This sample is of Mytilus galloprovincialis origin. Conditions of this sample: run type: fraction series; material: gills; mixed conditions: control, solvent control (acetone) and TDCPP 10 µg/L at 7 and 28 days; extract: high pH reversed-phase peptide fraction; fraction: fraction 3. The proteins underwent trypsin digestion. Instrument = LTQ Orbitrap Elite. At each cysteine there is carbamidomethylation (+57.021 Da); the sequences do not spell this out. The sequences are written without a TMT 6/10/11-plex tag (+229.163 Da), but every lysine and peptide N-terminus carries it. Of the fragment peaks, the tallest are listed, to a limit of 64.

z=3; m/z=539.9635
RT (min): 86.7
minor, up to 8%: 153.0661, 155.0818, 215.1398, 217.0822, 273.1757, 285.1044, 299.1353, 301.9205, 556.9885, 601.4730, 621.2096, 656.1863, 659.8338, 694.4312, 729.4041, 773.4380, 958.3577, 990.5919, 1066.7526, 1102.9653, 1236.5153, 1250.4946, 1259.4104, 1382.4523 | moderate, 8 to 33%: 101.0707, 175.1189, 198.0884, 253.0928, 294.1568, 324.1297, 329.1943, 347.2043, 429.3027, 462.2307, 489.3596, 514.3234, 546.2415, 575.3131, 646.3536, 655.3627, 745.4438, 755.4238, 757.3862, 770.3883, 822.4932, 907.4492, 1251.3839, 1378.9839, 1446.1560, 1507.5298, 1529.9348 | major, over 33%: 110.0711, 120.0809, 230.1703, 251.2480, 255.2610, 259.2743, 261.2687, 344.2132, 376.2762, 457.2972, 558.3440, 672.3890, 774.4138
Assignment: GGITNTAQAIDTAR
ID confidence: 0.99
Also possible: nothing close
Modifications: only the fixed ones
Formula: C64[13C]4H117N20[15N]O24
Monoisotopic mass: 1616.8685 Da
Bond coverage: 11 of 13
Stretches of unproven order: G1-G2, T12-A13
Assignments: 344.2132 b2; 672.3890 b5; 558.3440 b4; 230.1703 whole tag; 774.4138 y7; 457.2972 b3; 646.3536 y6; 175.1189 y1; 429.3027 a3; 347.2043 y3; 755.4238 b6-H2O; 757.3862 y7-NH3; 575.3131 y5; 329.1943 y3-H2O; 655.3627 b5-NH3; 462.2307 y4; 745.4438 a6; 101.0707 Q immonium; 773.4380 b6